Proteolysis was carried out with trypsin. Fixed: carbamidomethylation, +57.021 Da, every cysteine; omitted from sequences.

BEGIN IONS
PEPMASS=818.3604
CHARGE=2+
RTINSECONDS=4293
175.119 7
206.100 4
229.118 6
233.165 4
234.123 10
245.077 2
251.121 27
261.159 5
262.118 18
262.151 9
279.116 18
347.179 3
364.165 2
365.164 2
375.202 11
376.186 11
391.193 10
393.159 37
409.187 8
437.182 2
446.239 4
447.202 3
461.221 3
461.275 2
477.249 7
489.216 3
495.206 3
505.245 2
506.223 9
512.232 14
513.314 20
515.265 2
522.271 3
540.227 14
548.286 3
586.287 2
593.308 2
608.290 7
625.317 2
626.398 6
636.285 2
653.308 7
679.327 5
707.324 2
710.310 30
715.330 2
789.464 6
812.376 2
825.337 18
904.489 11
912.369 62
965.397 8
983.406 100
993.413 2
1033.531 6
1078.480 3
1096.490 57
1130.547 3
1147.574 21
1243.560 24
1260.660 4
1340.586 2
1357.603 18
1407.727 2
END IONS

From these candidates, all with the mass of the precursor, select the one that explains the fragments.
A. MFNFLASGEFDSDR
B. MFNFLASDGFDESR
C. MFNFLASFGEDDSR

Answer: B
Ion types: b and y; matched: 11 for A, 15 for B and 12 for C.

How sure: 0.99
Annotation: 175.119 = y1; 233.165 = internal FL-CO; 234.123 = internal FN-CO; 245.077 = internal DE; 251.121 = a2; 261.159 = internal FL; 262.118 = internal FN; 262.151 = y2; 279.116 = b2; 365.164 = a3; 375.202 = internal NFL; 391.193 = y3; 393.159 = b3; 409.187 = internal FNF; 446.239 = internal NFLA; 506.223 = y4; 512.232 = a4; 522.271 = internal FNFL; 540.227 = b4; 625.317 = a5; 636.285 = b5-NH3; 653.308 = b5; 707.324 = b6-NH3; 710.310 = y6; 825.337 = y7; 912.369 = y8; 965.397 = y9-H2O; 983.406 = y9; 1078.480 = y10-H2O; 1096.490 = y10; 1243.560 = y11; 1340.586 = y12-NH3; 1357.603 = y12